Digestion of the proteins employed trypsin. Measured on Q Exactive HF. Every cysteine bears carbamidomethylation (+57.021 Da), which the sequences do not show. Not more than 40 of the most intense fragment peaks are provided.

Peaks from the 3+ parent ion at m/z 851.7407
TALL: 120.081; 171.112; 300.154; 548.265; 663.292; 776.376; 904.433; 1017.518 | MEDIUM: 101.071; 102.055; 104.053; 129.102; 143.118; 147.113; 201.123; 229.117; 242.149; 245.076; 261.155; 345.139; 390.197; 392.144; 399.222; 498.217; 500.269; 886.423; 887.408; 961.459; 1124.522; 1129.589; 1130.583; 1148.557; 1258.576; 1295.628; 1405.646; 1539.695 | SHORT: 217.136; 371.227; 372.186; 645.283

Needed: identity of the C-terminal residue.
Residue: lysine (K).

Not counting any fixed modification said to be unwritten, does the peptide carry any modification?
No, none to report.

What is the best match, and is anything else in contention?
GLEVTDQTGIDEFMLQLDGTENK 99%

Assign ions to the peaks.
- 147.113: y1
- 261.155: y2
- 390.197: y3
- 548.265: y5
- 663.292: y6
- 776.376: y7
- 904.433: y8
- 1017.518: y9
- 1148.557: y10
- 1295.628: y11
- 1539.695: y13
- 171.112: b2
- 300.154: b3
- 399.222: b4
- 500.269: b5
- 1258.576: b12
- 1405.646: b13
- 129.102: y1-H2O
- 372.186: y3-H2O
- 645.283: y6-H2O
- 886.423: y8-H2O
- 887.408: y8-NH3
- 143.118: a2
- 371.227: a4
- 201.123: internal-VT
- 229.117: internal-EV
- 242.149: internal-LQ
- 245.076: internal-DE
- 345.139: internal-TDQ
- 392.144: internal-DEF
- 101.071: imm Q
- 102.055: imm E
- 104.053: imm M
- 120.081: imm F

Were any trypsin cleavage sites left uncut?
Zero.

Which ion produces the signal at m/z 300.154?
m/z 300.154, ion b3, the first 3 residues (GLE), charge 1+.

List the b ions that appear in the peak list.
b2, b3, b4, b5, b12 and b13.

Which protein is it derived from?
Enolase (LOC116297526, A0A6P8I1G4, Actinia tenebrosa), residues 127 to 149.